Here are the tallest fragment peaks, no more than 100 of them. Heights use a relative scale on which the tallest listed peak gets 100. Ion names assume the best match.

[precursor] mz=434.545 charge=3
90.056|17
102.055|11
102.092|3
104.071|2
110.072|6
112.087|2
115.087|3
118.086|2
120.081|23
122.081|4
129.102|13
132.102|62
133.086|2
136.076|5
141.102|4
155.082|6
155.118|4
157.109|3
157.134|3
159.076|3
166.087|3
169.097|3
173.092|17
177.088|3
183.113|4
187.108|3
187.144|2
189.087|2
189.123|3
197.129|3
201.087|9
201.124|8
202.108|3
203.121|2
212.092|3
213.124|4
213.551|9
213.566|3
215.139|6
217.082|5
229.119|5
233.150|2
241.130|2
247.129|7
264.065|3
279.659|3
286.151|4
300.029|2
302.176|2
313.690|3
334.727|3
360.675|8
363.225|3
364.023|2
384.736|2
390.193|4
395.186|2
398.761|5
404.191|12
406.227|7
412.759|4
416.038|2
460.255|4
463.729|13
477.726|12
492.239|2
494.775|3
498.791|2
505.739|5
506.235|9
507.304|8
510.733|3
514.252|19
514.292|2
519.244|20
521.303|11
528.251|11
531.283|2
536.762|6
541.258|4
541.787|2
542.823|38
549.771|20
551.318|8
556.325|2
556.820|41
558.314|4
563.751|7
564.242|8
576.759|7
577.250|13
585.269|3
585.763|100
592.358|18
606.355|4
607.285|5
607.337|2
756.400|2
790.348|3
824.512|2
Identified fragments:
132.10  y1
247.13  y2
286.15  b2
564.24  b4
360.68  b5++
404.19  b6++
477.73  b7++
528.25  b8++
585.76  b9++
229.12  y2-H2O
790.35  b6-NH3
395.19  b6-H2O++
519.24  b8-H2O++
576.76  b9-H2O++
577.25  b9-NH3++
506.24  DRSF internal
102.06  Imm-E
112.09  Imm-R-NH3
120.08  Imm-F
136.08  Imm-Y
Candidate: REYDRSFTDL - secure
Mods: none
Molecular formula: C56H84N16O20
Cleavages seen: 7 of 9
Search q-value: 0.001
From protein: Atypical kinase COQ8A, mitochondrial (COQ8A, Q8NI60)
Position in protein: 512-521
Measured neutral mass: 1300.613 Da

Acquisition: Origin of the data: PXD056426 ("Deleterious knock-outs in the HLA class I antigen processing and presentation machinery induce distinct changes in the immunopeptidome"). The origin of the sample is Homo sapiens. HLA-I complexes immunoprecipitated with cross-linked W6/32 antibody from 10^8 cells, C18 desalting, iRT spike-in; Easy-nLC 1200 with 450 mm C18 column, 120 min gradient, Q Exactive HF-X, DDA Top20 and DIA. Conditions of this sample: strain: HAP1; material: cultured cells; extract: HLA class I immunopeptides (W6/32 immunoprecipitation). The peptides were measured without protease digestion. Tandem mass spectra were obtained by HCD.